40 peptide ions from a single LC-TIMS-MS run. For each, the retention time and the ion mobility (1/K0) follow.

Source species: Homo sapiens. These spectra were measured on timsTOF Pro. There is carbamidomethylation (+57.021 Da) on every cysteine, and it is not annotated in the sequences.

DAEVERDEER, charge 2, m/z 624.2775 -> 1/K0 0.932, RT 11.7 min
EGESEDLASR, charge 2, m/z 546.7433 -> 1/K0 0.864, RT 20.0 min
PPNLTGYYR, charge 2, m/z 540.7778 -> 1/K0 0.900, RT 40.6 min
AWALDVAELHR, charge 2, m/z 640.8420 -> 1/K0 0.986, RT 59.1 min
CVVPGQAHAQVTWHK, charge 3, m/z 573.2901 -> 1/K0 0.903, RT 33.3 min
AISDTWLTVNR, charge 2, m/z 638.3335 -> 1/K0 0.953, RT 58.6 min
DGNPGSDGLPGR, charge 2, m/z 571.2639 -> 1/K0 0.834, RT 27.9 min
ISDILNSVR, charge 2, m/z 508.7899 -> 1/K0 0.876, RT 42.3 min
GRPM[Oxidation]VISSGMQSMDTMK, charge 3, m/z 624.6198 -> 1/K0 0.934, RT 43.0 min
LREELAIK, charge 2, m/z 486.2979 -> 1/K0 0.871, RT 30.1 min
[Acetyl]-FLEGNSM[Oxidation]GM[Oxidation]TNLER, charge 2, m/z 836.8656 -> 1/K0 1.051, RT 55.7 min
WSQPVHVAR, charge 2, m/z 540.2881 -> 1/K0 0.887, RT 28.4 min
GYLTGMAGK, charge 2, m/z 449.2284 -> 1/K0 0.822, RT 33.7 min
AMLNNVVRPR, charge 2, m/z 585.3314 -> 1/K0 0.961, RT 31.9 min
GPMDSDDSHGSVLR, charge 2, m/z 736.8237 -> 1/K0 1.008, RT 29.6 min
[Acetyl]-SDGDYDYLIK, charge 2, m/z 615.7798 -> 1/K0 0.951, RT 64.7 min
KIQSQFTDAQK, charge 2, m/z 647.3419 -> 1/K0 0.966, RT 20.4 min
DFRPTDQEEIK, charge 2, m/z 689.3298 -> 1/K0 0.983, RT 34.1 min
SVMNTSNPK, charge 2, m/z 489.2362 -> 1/K0 0.831, RT 15.2 min
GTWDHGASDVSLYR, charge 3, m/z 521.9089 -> 1/K0 0.817, RT 44.5 min
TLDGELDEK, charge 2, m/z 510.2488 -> 1/K0 0.869, RT 30.3 min
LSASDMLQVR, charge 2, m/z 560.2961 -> 1/K0 0.892, RT 54.6 min
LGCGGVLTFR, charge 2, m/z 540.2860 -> 1/K0 0.874, RT 52.6 min
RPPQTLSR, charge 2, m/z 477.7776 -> 1/K0 0.825, RT 10.4 min
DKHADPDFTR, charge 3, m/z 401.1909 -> 1/K0 0.762, RT 15.3 min
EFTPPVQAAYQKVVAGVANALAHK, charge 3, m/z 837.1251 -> 1/K0 1.056, RT 92.5 min
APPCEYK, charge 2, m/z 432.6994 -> 1/K0 0.791, RT 13.6 min
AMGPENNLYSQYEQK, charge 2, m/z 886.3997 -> 1/K0 1.090, RT 45.8 min
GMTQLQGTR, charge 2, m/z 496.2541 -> 1/K0 0.835, RT 22.6 min
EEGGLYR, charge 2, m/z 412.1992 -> 1/K0 0.767, RT 17.4 min
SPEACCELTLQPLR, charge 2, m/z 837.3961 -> 1/K0 1.073, RT 57.5 min
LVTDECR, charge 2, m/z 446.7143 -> 1/K0 0.804, RT 18.0 min
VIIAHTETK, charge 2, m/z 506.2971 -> 1/K0 0.888, RT 16.4 min
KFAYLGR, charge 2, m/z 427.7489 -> 1/K0 0.812, RT 28.4 min
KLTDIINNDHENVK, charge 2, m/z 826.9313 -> 1/K0 1.081, RT 36.5 min
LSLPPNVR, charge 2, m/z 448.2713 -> 1/K0 0.786, RT 43.6 min
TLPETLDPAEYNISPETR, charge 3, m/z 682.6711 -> 1/K0 0.938, RT 69.0 min
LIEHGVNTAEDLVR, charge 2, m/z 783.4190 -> 1/K0 1.068, RT 45.4 min
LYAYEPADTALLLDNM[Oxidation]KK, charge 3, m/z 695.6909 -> 1/K0 1.001, RT 64.7 min
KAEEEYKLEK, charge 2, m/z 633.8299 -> 1/K0 0.928, RT 14.2 min